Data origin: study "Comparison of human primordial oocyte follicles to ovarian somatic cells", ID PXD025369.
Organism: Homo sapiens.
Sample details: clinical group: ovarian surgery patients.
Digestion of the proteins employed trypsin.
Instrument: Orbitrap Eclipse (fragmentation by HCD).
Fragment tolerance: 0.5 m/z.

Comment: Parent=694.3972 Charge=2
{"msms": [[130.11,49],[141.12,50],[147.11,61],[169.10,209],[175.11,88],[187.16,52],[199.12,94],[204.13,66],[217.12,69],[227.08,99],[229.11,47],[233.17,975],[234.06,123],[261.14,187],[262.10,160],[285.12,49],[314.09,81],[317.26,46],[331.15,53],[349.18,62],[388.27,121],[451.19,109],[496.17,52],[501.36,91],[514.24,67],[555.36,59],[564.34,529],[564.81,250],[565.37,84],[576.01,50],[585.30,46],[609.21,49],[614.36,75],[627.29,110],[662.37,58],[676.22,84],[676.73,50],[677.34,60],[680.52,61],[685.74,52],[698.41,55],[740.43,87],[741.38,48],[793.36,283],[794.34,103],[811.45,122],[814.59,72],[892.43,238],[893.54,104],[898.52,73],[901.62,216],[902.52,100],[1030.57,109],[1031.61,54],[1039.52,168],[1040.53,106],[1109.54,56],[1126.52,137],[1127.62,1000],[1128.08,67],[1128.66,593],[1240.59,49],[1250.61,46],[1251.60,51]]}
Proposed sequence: M[Oxidation]LPESSLLIALGK
Confidence: very strong
PTMs: oxidation on M1
Elemental formula: C62H110N14O19S
Monoisotopic mass: 1386.7792 Da
Error: +0.4 ppm
Share of listed intensity explained: 46%
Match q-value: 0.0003
Taxon: Homo sapiens
Observed mass: 1386.780 Da
Order taken from the database: M1-L2, S6-L7
What each peak is: 147.11: y1 | 204.13: y2 | 317.26: y3 | 388.27: y4 | 501.36: y5 | 614.36: y6 | 814.59: y8 | 901.62: y9 | 451.19: y9²⁺ | 1030.57: y10 | 1127.62: y11 | 564.34: y11²⁺ | 261.14: b2 | 130.11: y1-NH3 | 187.16: y2-NH3 | 555.36: y11-H2O²⁺ | 233.17: a2 | 902.52: y9 13C | 1031.61: y10 13C